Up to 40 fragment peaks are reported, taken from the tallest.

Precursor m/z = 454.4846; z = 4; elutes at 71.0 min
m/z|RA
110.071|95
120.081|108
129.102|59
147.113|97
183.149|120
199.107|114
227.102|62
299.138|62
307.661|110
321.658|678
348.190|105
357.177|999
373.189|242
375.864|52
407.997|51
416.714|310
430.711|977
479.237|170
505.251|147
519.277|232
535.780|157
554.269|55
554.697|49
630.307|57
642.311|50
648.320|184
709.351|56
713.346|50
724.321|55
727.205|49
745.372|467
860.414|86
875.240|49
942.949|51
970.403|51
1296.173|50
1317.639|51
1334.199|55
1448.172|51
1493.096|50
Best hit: RGGSFHAFPIPEGESVK
Match probability: 0.99
PTMs: none; Theoretical neutral mass: 1813.9111 Da; Explained intensity: 77%; Bonds covered: 9 of 16; Neutral mass: 1813.909 Da; Residues whose order the peaks leave open: R1-F5, G13-V16
Assigned peaks: 147.113 is y(1), 519.277 is y(5), 648.320 is y(6), 745.372 is y(7), 373.189 is y(7)²⁺, 505.251 is b(5), 642.311 is b(6), 321.658 is b(6)²⁺, 713.346 is b(7), 357.177 is b(7)²⁺, 860.414 is b(8), 430.711 is b(8)²⁺, 479.237 is b(9)²⁺, 535.780 is b(10)²⁺, 129.102 is y(1)-H2O, 630.307 is y(6)-H2O, 199.107 is int. PE-CO, 227.102 is int. PE, 110.071 is immonium H, 120.081 is immonium F

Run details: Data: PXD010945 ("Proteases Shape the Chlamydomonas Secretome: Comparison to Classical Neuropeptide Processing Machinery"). The sample comes from Chlamydomonas reinhardtii. The protein sample was treated with trypsin for digestion. Run on Orbitrap Fusion.